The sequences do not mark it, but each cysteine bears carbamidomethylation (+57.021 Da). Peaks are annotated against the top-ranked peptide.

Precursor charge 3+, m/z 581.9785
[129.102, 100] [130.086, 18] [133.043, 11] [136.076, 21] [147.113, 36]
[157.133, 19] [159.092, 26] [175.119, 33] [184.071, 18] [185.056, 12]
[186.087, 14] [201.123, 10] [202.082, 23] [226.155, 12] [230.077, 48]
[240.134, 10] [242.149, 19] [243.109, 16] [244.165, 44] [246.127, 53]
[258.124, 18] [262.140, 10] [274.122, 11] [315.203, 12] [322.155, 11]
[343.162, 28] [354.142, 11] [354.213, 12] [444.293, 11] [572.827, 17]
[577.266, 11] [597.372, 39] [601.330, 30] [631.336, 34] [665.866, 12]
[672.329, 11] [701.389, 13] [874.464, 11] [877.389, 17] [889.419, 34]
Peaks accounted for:
147.113 → y1 +K
244.165 → y2 +P
315.203 → y3 +A
597.372 → y6 +PGK
572.827 → y10(2+)
665.866 → y11(2+) +W
701.389 → y12(2+) +A
129.102 → y1-18
130.086 → y1-17
226.155 → y2-18
242.149 → y5-17(2+)
354.213 → int(QKP)
136.076 → Y immonium
159.092 → W immonium
Top hit: [+43.0058]-WLAWYQQKPGKAPK, probability 0.90
PTMs: carbamylation on the N-terminus
Monoisotopic mass: 1742.9257 Da
Error: -6.9 ppm
Share of listed intensity explained: 43%
Bonds covered: 7 of 13
Precursor neutral mass: 1742.914 Da

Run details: The sample was obtained from Homo sapiens. The sample: material: lung tissue; clinical group: lung squamous cell carcinoma tumor; method: label-free LC-MS/MS, Q Exactive, basic reversed-phase fractionation; fraction: bRPLC fraction 06. The spectra were recorded with HCD fragmentation.